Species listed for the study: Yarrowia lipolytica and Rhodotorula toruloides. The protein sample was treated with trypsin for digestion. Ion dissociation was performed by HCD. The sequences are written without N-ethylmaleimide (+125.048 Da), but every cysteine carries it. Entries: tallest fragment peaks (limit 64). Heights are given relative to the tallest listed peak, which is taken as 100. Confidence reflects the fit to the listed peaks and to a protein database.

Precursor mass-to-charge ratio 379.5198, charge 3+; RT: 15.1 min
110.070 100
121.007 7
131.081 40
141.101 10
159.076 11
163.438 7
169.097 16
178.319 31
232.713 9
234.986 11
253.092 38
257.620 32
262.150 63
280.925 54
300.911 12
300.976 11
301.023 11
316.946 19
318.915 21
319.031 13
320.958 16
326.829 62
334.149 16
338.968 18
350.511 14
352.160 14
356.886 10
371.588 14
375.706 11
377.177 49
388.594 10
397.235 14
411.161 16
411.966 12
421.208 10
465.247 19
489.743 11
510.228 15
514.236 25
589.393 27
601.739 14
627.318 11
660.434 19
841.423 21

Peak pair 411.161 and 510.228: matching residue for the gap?
That is a gap of 99.067, so it matches valine (V) (residue mass 99.068).

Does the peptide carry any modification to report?
No modifications to list.

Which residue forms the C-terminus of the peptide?
That is arginine (R).

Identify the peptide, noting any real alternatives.
1) SAHDVLHDSR [confident]

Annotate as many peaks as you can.
y2 +SR at 262.150, y3 +D at 377.177, y4 +H at 514.236, y4++ at 257.620, y5 +L at 627.318, y7 +DV at 841.423, y7++ at 421.208, y8++ +H at 489.743, y8+++ at 326.829, y9+++ +A at 350.511, b2 +SA at 159.076, b4 +HD at 411.161, b5 +V at 510.228, a2 at 131.081, internal HD at 253.092, internal HDV at 352.160, internal HDVL at 465.247, H immonium at 110.070